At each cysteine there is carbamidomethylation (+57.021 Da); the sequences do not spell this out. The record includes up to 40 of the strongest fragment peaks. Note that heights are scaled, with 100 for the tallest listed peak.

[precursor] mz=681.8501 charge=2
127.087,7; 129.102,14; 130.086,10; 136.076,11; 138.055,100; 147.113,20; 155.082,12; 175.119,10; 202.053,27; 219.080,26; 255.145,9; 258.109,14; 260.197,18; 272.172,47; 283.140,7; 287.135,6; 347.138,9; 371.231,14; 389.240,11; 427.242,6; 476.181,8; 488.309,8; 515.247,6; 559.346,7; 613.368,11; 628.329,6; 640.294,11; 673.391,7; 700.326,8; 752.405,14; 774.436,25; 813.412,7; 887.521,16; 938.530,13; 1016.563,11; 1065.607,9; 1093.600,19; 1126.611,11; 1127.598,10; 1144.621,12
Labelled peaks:
ion	m/z
y1	147.113
y2	260.197
y3	389.240
y4	488.309
y5	559.346
y6	673.391
y7	774.436
y8	887.521
y9	1016.563
y10	1144.621
b2	219.080
b3	347.138
b4	476.181
y1-H2O	129.102
y1-NH3	130.086
y3-H2O	371.231
y10-H2O	1126.611
y10-NH3	1127.598
b2-CH4SO	155.082
b3-CH4SO	283.140
internal-TNA	287.135
Proposed peptide: AM(ox)QEITNAVELK
ID confidence: low, 50%
Close rivals: AM(ox)QEITNAVEIK (low, 50%)
Measured neutral mass: 1361.686 Da

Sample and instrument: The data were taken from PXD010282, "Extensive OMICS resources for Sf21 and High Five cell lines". Organisms in this study: Spodoptera frugiperda and Trichoplusia ni. Recorded for this sample: strain: Sf21; material: cells; extract: tryptic peptides, high pH reversed-phase prefractionated; method: MaxQuant Andromeda peak list, HCD FTMS. Digested with trypsin. Fragment m/z values are singly charged equivalents where a charge could be assigned, and as recorded otherwise.